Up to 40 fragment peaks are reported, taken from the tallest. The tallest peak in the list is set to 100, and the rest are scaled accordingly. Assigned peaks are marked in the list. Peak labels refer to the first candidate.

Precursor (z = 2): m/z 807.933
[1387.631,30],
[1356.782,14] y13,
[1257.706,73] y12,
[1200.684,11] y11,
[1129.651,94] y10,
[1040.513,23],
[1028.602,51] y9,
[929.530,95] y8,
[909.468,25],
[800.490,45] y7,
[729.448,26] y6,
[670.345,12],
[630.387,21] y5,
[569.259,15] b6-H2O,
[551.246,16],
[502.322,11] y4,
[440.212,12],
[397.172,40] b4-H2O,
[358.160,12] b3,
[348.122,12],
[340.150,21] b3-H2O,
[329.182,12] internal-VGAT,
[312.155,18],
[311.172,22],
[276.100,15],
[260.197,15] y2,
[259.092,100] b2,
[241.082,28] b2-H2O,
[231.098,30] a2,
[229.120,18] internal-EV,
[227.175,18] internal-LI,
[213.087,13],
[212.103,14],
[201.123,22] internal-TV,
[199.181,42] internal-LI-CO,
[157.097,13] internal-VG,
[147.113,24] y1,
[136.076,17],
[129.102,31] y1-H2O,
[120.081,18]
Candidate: EEVGATVEAVQELIK, 0.99
Chemical formula: C70H119N17O26
Backbone bonds with an ion: 12 of 14
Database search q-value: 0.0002
Order not fixed by the main ion series: E12-L13

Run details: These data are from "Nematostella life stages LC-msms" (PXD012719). Organism: Nematostella vectensis. The peptides result from digestion with trypsin. The mass spectrometer used for acquisition was Q Exactive. Where isotope peaks gave a fragment's charge, it was converted to its singly charged m/z.